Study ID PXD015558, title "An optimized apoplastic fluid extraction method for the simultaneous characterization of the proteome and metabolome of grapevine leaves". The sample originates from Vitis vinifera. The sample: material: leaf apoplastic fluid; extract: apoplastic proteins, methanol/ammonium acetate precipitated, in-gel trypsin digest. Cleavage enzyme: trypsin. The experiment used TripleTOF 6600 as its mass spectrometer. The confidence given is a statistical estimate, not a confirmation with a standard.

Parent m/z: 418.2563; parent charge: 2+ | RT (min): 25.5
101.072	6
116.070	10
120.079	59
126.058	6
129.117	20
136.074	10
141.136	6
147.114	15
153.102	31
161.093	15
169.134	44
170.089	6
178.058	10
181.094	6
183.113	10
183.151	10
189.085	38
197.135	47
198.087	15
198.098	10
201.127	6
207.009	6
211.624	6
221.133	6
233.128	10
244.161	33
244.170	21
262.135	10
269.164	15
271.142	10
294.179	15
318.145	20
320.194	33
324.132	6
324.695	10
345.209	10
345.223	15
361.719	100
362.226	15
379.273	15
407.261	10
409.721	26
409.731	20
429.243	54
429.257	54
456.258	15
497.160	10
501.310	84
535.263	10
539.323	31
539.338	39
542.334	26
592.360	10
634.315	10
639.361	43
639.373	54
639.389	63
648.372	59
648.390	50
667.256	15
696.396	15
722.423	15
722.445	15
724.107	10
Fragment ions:
147.114: y1
244.170: y2
429.243: y4
542.334: y5
639.389: y6
320.194: y6++
696.396: y7
197.135: b2
294.179: b3
407.261: b4
592.360: b6
169.134: a2
379.273: a4
409.731: precursor-NH3++
101.072: imm Q
Ranked matches:
* (+26)-LGPLGQPK | likely